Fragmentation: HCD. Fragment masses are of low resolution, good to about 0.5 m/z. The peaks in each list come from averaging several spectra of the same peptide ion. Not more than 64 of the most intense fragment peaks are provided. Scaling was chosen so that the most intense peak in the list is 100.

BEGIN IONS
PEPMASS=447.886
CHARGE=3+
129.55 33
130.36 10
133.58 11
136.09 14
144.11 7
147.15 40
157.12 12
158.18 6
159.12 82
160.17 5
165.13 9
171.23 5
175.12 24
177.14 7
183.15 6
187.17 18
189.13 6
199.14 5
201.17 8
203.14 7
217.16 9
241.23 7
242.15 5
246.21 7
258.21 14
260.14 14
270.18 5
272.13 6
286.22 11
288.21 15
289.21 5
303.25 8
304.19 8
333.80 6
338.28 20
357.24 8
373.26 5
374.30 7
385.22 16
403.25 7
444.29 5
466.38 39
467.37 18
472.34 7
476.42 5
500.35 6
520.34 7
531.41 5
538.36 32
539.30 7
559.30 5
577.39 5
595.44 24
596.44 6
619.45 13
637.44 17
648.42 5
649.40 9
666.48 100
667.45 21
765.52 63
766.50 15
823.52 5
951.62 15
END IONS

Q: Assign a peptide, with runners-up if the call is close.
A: SSDTWVAEYRK - 99%

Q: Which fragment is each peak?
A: 136.09 is Y immonium | 147.15 is y1+ or a2+ | 157.12 is b2-H2O+ | 159.12 is W immonium | 175.12 is b2+ | 272.13 is b3-H2O+ | 286.22 is y2-NH3+ | 303.25 is y2+ | 333.80 is y5++ | 373.26 is b4-H2O+ | 466.38 is y3+ | 476.42 is y7++ | 520.34 is b9++ | 559.30 is b5-H2O+ | 595.44 is y4+ | 596.44 is y4+ iso1 | 649.40 is y5-NH3+ | 666.48 is y5+ | 667.45 is y5+ iso1 | 765.52 is y6+ | 766.50 is y6+ iso1 | 951.62 is y7+